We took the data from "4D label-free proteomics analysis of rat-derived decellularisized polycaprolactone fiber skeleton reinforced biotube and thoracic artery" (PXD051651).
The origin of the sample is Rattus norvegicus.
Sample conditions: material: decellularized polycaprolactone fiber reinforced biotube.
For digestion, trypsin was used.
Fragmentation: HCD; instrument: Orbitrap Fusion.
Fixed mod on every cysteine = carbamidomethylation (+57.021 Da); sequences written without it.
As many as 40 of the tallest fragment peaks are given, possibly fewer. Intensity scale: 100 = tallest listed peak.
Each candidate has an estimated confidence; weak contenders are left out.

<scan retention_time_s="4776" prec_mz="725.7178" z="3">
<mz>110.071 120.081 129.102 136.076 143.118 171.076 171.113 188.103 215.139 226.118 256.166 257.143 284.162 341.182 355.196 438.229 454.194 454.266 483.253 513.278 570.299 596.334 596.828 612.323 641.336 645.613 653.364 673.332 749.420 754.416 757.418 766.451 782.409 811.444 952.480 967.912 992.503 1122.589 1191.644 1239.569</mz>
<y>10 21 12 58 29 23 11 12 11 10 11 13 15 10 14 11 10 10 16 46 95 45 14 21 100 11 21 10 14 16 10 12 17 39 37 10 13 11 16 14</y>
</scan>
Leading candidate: none found